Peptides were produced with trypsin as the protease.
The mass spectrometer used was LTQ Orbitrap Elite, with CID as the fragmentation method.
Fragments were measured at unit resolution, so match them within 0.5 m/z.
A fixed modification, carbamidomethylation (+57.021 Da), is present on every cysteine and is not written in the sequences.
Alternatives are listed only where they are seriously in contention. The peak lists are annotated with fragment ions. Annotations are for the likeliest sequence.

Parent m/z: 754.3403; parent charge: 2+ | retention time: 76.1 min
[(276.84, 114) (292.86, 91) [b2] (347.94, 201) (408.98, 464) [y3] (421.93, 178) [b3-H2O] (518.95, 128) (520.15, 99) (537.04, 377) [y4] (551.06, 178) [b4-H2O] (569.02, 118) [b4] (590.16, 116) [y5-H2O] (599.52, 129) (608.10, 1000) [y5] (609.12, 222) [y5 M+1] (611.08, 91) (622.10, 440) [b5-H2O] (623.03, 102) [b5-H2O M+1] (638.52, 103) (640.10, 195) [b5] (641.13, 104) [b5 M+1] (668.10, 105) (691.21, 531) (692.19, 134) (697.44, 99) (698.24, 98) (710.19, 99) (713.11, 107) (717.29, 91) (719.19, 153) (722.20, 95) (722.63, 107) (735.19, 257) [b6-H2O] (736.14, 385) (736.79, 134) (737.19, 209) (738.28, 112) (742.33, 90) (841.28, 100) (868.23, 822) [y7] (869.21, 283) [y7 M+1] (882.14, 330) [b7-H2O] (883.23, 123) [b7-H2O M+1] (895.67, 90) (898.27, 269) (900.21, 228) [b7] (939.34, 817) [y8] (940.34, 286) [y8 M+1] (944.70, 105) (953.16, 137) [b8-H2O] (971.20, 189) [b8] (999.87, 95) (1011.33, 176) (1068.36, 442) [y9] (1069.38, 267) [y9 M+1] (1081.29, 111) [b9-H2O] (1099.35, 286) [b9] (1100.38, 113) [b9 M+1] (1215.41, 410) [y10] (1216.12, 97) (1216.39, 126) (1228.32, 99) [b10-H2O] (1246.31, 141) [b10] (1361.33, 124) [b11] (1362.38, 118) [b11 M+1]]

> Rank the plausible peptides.
1. EYFEALM[+15.9949]AQFDK - 0.99